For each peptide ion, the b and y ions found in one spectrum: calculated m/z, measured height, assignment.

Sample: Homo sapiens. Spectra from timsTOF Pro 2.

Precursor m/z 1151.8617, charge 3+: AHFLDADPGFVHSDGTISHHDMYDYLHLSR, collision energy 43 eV
356.172 : 932 b3
512.294 : 361 y4
584.283 : 662 b5
655.320 : 466 b6
770.347 : 1000 b7
788.441 : 489 y6
867.400 : 451 b8
903.468 : 662 y7
972.955 : 654 y16^2
1192.048 : 917 y20^2
1307.617 : 774 b12
1342.619 : 602 y23^2
1400.133 : 767 y24^2
1435.651 : 436 y25^2
1471.646 : 556 b26^2

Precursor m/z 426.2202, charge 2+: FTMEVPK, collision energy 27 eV
249.123 : 385 b2
343.234 : 477 y3
472.277 : 1000 y4
603.317 : 264 y5
704.365 : 611 y6
705.328 : 544 b6

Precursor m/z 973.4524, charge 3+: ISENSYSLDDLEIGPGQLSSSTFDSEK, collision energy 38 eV
444.209 : 655 b4
625.283 : 565 y5
691.825 : 1000 y13^2
694.304 : 634 b6
720.336 : 965 y14^2
776.878 : 793 y15^2
781.336 : 910 b7
813.362 : 359 y7
900.395 : 593 y8
987.427 : 365 y9
1009.447 : 269 b9
1100.511 : 655 y10
1366.601 : 448 b12
1382.643 : 414 y13
1552.749 : 297 y15

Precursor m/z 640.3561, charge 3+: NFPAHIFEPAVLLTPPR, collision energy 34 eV
369.224 : 977 y3
470.272 : 485 y4
583.356 : 869 y5
680.352 : 861 b6
696.440 : 723 y6
795.509 : 385 y7
827.420 : 469 b7
956.462 : 1000 b8
1124.552 : 392 b10
1336.705 : 354 b12

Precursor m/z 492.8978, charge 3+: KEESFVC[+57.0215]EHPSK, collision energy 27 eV
331.198 : 1000 y3
468.257 : 783 y4
474.219 : 592 b4
573.748 : 701 b9^2
621.288 : 656 b5
757.330 : 739 y6
856.398 : 331 y7

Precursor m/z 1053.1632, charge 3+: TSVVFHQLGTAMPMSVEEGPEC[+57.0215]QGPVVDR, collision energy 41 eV
290.146 : 338 y2
389.214 : 418 y3
571.304 : 484 b11^2
578.774 : 1000 y10^2
585.336 : 277 y5
607.285 : 681 y11^2
642.357 : 517 y6
671.351 : 563 b6
671.806 : 578 y12^2
736.328 : 451 y13^2
750.871 : 517 b14^2
770.416 : 155 y7
785.862 : 310 y14^2
794.387 : 568 b15^2
799.410 : 423 b7
829.378 : 761 y15^2
912.494 : 286 b8
930.446 : 535 y8
943.425 : 747 y17^2
972.963 : 390 b18^2
1001.474 : 479 b19^2
1008.945 : 770 y18^2
1059.489 : 535 y9
1094.987 : 634 y20^2
1141.600 : 99 b11
1156.542 : 559 y10
1213.563 : 549 y11
1272.641 : 169 b12
1342.606 : 239 y12
1386.133 : 394 y25^2
1471.648 : 221 y13

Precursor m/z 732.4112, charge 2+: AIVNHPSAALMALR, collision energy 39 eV
284.197 : 682 b3
490.281 : 1000 y4
535.299 : 148 b5
603.365 : 386 y5
674.402 : 278 y6
745.439 : 341 y7
790.421 : 665 b8
832.471 : 375 y8
929.524 : 545 y9
1066.583 : 449 y10
1180.625 : 415 y11
1279.694 : 460 y12

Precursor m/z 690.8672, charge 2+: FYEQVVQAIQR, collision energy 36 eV
303.178 : 412 y2
311.139 : 361 b2
416.262 : 245 y3
440.182 : 307 b3
487.299 : 357 y4
568.240 : 578 b4
615.357 : 816 y5
667.309 : 166 b5
714.426 : 1000 y6
813.494 : 798 y7
941.553 : 433 y8
1070.595 : 433 y9

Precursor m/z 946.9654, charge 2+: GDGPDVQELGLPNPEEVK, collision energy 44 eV
375.224 : 8 y3
442.157 : 214 b5
504.266 : 110 y4
541.225 : 465 b6
601.319 : 340 y5
669.284 : 330 b7
715.362 : 55 y6
798.326 : 161 b8
812.415 : 1000 y7
911.411 : 377 b9
925.499 : 165 y8
968.432 : 50 b10
982.520 : 337 y9
1081.516 : 289 b11
1095.604 : 71 y10
1178.569 : 20 b12
1224.647 : 154 y11
1292.612 : 73 b13
1352.706 : 89 y12
1451.774 : 67 y13
1518.707 : 76 b15
1647.750 : 15 b16

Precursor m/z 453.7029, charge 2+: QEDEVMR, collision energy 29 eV
306.159 : 508 y2
405.228 : 448 y3
502.178 : 504 b4
534.270 : 431 y4
649.297 : 1000 y5
778.340 : 500 y6

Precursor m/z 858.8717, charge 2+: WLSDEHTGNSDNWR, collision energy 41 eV
475.241 : 906 y3
768.331 : 792 b6
791.343 : 1000 y6
848.365 : 906 y7
949.412 : 660 y8
1086.471 : 528 y9
1242.502 : 670 b11
1330.541 : 670 y11
1417.573 : 632 y12